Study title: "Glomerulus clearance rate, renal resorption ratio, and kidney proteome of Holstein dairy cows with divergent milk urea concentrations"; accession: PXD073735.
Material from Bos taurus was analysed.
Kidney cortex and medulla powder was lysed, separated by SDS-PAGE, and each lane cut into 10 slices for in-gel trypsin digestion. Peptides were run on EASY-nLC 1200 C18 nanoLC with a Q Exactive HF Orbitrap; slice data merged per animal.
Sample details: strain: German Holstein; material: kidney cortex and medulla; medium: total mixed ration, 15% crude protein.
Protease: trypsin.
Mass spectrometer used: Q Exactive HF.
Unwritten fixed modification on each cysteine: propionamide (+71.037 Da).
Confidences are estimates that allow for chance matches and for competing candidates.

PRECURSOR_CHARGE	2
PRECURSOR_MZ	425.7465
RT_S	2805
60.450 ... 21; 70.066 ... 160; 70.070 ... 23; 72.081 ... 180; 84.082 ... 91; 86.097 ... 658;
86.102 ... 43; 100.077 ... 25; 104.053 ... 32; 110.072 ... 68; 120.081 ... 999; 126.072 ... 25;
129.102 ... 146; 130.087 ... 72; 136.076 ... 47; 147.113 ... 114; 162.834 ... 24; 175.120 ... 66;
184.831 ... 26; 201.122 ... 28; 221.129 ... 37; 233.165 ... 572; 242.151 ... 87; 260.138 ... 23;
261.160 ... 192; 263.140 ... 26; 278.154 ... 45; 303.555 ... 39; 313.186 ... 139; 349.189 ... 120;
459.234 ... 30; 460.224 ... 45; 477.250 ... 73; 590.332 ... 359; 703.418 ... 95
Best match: FLIQAMK (very high)
Modified residues: none
Calculated mass: 849.4782 Da
Share of listed intensity explained: 81%
From protein: Long-chain-fatty-acid--CoA ligase (SLC27A6, A0A0F7CTC4)
Position in protein: 17-23
Species: Bos taurus
Order taken from the database: none
Marked peaks: {"147.113": "y_1", "278.154": "y_2", "349.189": "y_3", "477.250": "y_4", "590.332": "y_5", "703.418": "y_6", "261.160": "b_2", "129.102": "y_1-H2O", "130.087": "y_1-NH3", "460.224": "y_4-NH3", "233.165": "a_2", "242.151": "int. IQ", "313.186": "int. IQA", "84.082": "immonium K-NH3", "86.097": "immonium L/I", "104.053": "immonium M", "120.081": "immonium F"}